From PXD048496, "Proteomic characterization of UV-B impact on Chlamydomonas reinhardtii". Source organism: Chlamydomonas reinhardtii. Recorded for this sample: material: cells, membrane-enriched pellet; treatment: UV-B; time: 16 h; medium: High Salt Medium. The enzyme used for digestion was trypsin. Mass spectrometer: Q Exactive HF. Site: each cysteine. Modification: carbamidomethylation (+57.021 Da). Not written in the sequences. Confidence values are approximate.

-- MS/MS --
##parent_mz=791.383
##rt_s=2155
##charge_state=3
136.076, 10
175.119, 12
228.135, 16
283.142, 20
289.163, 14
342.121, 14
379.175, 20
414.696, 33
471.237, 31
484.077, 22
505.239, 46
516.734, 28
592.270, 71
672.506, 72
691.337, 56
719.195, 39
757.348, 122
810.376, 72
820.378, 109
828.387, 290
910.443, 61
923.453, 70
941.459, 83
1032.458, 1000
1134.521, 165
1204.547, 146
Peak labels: [(175.119, "y1"), (289.163, "y2"), (505.239, "y4"), (592.270, "y5"), (691.337, "y6"), (820.378, "y7"), (1032.458, "y9"), (516.734, "y9++"), (1204.547, "y11"), (757.348, "b7"), (379.175, "b7++"), (828.387, "b8"), (414.696, "b8++"), (941.459, "b9"), (471.237, "b9++"), (810.376, "b8-H2O"), (923.453, "b9-H2O"), (228.135, "int VQ")]
Peptide call: [Formyl]-NNKGSVEAIVQATPDEVSSENR - probable
PTMs: formylation on the N-terminus
Matched intensity: 85%
From protein: Chlorophyll a-b binding protein CP29 (Lhcb4, Q93WD2)
Organism: Chlamydomonas reinhardtii
Stretches of unproven order: N1-E7, V10-Q11, A12-T13, P14-D15, S19-E20